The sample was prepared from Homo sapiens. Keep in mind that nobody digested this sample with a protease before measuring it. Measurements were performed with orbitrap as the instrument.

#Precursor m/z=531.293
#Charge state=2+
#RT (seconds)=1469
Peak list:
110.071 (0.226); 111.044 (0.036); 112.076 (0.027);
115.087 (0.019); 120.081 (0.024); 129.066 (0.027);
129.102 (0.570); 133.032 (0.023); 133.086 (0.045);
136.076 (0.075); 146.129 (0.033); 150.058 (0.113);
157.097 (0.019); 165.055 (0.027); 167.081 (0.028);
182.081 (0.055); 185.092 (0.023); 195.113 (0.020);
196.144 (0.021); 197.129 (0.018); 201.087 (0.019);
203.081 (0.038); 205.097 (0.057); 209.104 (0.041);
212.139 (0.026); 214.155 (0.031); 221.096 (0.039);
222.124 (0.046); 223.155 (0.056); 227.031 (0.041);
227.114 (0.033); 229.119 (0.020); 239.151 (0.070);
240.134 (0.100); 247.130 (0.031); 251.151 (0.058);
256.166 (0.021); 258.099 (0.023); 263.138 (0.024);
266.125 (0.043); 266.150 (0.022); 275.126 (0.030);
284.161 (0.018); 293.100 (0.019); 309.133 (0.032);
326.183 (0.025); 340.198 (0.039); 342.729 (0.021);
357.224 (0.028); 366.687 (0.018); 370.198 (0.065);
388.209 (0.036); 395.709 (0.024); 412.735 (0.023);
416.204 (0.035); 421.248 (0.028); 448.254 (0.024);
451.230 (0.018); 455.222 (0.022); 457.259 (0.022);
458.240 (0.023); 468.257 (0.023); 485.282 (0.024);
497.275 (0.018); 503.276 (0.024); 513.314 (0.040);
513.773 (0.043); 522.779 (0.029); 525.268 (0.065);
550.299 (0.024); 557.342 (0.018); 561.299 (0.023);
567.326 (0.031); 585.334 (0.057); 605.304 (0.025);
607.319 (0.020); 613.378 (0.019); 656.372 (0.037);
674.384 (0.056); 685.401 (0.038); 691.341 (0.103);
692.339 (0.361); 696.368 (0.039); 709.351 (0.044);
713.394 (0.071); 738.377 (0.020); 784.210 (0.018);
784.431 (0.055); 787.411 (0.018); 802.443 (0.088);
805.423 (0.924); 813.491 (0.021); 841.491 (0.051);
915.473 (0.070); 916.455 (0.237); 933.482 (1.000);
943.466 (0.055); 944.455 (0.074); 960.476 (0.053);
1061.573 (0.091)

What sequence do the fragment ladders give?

The neutral mass calculated from the precursor m/z 531.293 and charge 2+ is 1060.571 Da.

y series from the C-terminal end, starting value H2O + H+ (19.018):
y1 150.058: +131.040 = M
y2 221.096: +71.038 = A
y? 605.304: +384.208 = a gap, not read here
y? 692.339: +87.035 = S
y? 805.423: +113.084 = L/I
y? 933.482: +128.059 = Q
Subtracting the last y ion from MH+: 128.10 = K

b ladder (N-terminus first), start = proton (1.007):
b? 613.378: +612.371 = a gap, not read here
b? 841.491: +228.113 = a gap (could be D + L/I, or E + V, or M + P, in either order)
What remains between the final b ion and the whole peptide (MH+, less water)? 202.08 = a gap (could be A + M, or C + V, or D + S, or T + T, in either order)

The complement of y 605.304 lies 156.10 from b 613.378: R

Sequence with mass gaps: KQLSR<228.113>AM. Mass does not tell L from I, so L stands for either.

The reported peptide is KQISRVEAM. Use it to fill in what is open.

228.113: VE, 228.111 by calculation
Calculated mass 1060.570 Da; observed 1060.571 Da.

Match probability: 99%
What each peak is: y1 (150.058) | EA internal (201.087) | y2 (221.096) | VE internal (229.119) | b2-H2O (239.151) | b2-NH3 (240.134) | ISR internal (357.224) | b7-NH3++ (412.735) | b7++ (421.248) | b8-NH3++ (448.254) | y8-H2O++ (458.240) | QISR internal (485.282) | prec-NH3++ (522.779) | y5 (605.304) | b5 (613.378) | y6 (692.339) | y7-H2O (787.411) | y7 (805.423) | a7 (813.491) | b7 (841.491) | y8-H2O (915.473) | y8-NH3 (916.455) | y8 (933.482) | prec (1061.573)